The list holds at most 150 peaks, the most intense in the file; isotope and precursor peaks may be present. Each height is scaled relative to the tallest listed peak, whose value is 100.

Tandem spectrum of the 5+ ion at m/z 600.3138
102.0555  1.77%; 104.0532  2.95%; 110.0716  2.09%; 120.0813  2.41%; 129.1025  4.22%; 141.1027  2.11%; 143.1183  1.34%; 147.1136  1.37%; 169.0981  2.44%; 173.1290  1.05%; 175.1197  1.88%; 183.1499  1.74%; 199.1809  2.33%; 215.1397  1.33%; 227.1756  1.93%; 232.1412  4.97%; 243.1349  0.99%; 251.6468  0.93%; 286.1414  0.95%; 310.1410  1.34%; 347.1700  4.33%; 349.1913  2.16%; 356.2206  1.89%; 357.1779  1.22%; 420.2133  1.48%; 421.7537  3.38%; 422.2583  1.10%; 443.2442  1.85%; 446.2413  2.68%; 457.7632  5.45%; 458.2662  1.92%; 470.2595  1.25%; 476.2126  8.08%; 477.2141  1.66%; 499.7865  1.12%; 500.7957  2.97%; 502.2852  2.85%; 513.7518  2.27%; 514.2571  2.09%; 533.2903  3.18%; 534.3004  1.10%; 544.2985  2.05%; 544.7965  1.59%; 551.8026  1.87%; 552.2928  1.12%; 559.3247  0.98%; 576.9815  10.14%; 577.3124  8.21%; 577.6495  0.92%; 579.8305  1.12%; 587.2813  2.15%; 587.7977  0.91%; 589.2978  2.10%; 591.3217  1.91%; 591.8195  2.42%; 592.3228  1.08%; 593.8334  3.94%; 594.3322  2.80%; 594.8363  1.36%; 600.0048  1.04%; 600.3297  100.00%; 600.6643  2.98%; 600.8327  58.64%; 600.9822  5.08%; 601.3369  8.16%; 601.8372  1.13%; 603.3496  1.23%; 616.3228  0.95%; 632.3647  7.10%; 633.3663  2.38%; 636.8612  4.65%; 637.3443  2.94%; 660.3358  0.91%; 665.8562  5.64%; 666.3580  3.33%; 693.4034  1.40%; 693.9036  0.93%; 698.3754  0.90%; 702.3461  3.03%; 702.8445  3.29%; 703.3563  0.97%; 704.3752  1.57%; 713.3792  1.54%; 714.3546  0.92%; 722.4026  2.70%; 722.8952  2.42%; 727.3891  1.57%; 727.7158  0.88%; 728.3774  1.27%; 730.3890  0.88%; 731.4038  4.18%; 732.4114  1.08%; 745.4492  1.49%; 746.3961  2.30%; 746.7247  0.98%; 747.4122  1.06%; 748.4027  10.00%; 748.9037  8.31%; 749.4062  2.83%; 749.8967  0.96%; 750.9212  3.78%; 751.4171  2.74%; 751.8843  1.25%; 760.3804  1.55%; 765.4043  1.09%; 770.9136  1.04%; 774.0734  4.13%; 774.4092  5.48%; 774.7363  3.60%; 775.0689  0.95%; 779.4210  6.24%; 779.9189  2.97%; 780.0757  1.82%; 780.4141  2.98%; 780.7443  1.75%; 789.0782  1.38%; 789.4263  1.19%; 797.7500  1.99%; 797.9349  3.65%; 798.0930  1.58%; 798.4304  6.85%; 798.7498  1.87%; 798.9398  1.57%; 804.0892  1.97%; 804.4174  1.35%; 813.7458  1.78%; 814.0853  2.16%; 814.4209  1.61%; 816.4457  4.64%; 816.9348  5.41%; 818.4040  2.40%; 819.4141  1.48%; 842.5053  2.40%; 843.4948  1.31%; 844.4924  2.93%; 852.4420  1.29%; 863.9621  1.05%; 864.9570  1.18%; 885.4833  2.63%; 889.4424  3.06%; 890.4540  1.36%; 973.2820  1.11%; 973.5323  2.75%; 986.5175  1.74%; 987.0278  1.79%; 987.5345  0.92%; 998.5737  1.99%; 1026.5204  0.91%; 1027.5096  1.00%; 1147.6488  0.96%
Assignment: KGYPISGLDRVPPDVMVFHAGTALEDGR
P(correct): 99%
Formula: C133H209N37O40S | Calculated monoisotopic mass: 2996.5178 Da | Precursor error: +4.9 ppm | Matched intensity: 25% | Bonds covered: 18 of 27 | Observed mass: 2996.533 Da | Residues whose order the peaks leave open: K1-Y3, S6-R10, P12-D14, M16-V17
Interpreted peaks:
imm E	102.0555
imm M	104.0532
imm H	110.0716
imm F	120.0813
b2-NH3	169.0981
y1	175.1197
y2	232.1412
y5-H2O²⁺	286.1414
int. PPD	310.1410
y3	347.1700
b3	349.1913
b4	446.2413
y4	476.2126
y4 isotope	477.2141
y10²⁺	513.7518
y10²⁺ isotope	514.2571
b10²⁺	544.2985
b10²⁺ isotope	544.7965
b5	559.3247
y11²⁺	587.2813
y5	589.2978
b11²⁺	593.8334
b11²⁺ isotope	594.3322
b11²⁺ 2nd isotope	594.8363
y6	660.3358
y13²⁺	702.3461
y13²⁺ isotope	702.8445
b20³⁺	727.3891
b21³⁺	746.3961
b21³⁺ isotope	746.7247
b14²⁺	748.4027
b14²⁺ isotope	748.9037
b14²⁺ 2nd isotope	749.4062
y14²⁺	751.8843
b22³⁺	780.0757
b22³⁺ isotope	780.4141
b22³⁺ 2nd isotope	780.7443
b15-NH3²⁺	789.4263
b15²⁺	797.9349
b15²⁺ isotope	798.4304
y23³⁺	813.7458
y23³⁺ isotope	814.0853
y23³⁺ 2nd isotope	814.4209
y8	818.4040
y8 isotope	819.4141
y9	889.4424
b18²⁺	986.5175
b18²⁺ isotope	987.0278
b18²⁺ 2nd isotope	987.5345
y10	1026.5204
Apparently also in the isolation window: LLELGAIEVSR (2+, m/z 600.36): b2 227.1756, b3 356.2206, y5 603.3496, y7 731.4038, y8 844.4924, y9 973.5323

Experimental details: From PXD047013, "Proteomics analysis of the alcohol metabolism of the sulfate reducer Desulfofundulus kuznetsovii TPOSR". Sampled organism(s): Desulfofundulus sp. TPOSR. Digestion: trypsin. Spectra from Orbitrap Exploris 480, fragmentation method HCD.